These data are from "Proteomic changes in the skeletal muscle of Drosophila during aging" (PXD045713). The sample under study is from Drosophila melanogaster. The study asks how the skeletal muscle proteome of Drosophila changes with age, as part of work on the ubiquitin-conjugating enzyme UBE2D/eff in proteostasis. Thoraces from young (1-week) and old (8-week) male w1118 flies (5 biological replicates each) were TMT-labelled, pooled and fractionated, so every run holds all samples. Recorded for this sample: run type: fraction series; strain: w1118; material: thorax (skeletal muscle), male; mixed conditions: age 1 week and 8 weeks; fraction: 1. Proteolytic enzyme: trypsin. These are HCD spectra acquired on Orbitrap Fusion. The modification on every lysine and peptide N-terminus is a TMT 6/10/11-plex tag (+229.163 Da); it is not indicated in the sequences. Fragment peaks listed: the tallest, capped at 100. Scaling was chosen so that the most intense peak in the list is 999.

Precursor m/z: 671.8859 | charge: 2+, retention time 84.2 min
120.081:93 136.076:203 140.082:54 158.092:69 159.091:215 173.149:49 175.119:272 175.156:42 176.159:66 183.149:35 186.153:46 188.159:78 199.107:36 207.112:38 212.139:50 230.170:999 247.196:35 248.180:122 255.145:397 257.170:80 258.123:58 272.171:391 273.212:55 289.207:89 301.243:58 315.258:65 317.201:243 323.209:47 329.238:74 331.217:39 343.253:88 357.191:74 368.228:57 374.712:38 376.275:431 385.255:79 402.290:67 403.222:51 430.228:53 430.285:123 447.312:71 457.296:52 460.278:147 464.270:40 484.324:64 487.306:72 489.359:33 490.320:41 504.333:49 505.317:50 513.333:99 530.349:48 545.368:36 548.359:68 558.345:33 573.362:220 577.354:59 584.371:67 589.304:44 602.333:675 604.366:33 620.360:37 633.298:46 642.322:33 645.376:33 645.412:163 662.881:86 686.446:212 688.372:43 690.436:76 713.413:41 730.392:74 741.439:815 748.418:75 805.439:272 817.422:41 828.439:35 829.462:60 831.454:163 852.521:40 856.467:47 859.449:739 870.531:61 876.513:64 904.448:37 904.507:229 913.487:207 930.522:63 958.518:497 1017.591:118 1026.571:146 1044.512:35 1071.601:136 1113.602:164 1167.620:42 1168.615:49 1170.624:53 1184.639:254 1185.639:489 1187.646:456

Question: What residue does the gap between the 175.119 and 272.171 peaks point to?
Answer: The residue mass of proline (P) is 97.053, which matches the gap of 97.052.

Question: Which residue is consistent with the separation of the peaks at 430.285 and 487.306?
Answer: They sit 57.021 apart, and that matches glycine (G) (residue mass 57.021).

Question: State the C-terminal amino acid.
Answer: Arginine (R).

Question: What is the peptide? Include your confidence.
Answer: SLGDAWVIPR, 0.99

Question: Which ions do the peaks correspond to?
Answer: 158.092 = y1-NH3 | 159.091 = immonium W | 175.119 = y1 | 230.170 = cleaved tag | 255.145 = y2-NH3 | 258.123 = internal AW | 272.171 = y2 | 289.207 = a1 | 317.201 = b1 | 357.191 = internal AWV | 368.228 = y3-NH3 | 385.255 = y3 | 402.290 = a2 | 430.285 = b2 | 484.324 = y4 | 487.306 = b3 | 602.333 = b4 | 662.881 = p-H2O²⁺ | 741.439 = y6 | 831.454 = a6 | 856.467 = y7 | 859.449 = b6 | 913.487 = y8 | 930.522 = a7 | 958.518 = b7 | 1026.571 = y9 | 1071.601 = b8